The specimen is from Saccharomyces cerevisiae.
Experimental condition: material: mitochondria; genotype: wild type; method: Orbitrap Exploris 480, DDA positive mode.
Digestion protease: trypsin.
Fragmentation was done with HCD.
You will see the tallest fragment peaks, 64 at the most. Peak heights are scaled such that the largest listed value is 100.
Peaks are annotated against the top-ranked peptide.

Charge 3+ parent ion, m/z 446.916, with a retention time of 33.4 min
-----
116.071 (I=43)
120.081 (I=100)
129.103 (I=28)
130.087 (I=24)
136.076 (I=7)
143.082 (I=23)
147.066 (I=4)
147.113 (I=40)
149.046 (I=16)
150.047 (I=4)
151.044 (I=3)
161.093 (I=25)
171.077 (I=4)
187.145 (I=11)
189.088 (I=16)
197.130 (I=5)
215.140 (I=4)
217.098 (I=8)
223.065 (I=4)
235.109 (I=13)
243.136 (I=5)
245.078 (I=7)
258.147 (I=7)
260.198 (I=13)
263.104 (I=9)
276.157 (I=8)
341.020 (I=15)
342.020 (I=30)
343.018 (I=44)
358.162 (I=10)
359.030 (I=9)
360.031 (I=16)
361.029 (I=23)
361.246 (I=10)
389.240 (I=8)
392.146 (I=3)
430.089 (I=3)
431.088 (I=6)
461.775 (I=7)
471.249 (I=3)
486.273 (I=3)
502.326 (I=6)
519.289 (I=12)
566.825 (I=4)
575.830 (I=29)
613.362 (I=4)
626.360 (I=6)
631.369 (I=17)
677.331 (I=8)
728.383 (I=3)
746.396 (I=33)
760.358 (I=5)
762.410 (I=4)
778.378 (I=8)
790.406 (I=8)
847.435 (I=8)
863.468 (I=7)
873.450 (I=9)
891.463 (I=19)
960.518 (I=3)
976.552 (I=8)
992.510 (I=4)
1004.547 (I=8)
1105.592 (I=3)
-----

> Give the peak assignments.
147.113 y1 | 575.830 y9++ | 129.103 y1-H2O | 161.093 a2 | 130.087 y1-NH3 | 189.088 b2 | 260.198 y2 | 519.289 y8++ | 361.246 y3 | 461.775 y7++ | 136.076 imm Y | 566.825 y9-H2O++ | 171.077 b2-H2O

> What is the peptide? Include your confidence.
STLDREYITLK
Match probability: 99%
Other candidates: none

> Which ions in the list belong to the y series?
y1, y2, y3, y7, y8 and y9.

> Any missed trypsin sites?
After R5; 1 in total.

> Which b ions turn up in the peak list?
b2.